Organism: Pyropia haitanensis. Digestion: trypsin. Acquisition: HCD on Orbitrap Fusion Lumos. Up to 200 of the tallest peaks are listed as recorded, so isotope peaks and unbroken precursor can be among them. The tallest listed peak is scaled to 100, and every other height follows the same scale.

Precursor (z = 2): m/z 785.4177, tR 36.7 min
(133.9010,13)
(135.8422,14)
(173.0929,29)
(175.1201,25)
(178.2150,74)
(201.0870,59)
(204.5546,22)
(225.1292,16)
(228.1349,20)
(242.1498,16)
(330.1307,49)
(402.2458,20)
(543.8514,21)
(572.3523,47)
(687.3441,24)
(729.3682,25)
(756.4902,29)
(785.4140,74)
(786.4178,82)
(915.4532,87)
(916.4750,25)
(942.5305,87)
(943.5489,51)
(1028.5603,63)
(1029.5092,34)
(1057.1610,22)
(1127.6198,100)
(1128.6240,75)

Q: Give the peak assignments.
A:
| m/z | ion |
|---|---|
| 1127.6198 | y11 |
| 942.5305 | y9 |
| 1128.6240 | y11 isotope |
| 785.4140 | precursor++ |
| 201.0870 | b2 |
| 330.1307 | b3 |
| 572.3523 | y5 |
| 173.0929 | a2 |
| 175.1201 | y1 |
| 228.1349 | internal NL |
| 402.2458 | y3 |

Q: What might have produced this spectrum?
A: AEELGQGEAIAVNLR
Match confidence: 99%
Close rivals: none close

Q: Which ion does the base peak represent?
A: The ion y11 gives the peak at m/z 1127.6198; it corresponds to the last 11 residues (GQGEAIAVNLR), charge 1+.

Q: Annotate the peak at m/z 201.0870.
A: The ion observed at m/z 201.0870 is b2. It represents the first 2 residues (AE), charge 1+.

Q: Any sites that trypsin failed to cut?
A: Zero missed sites.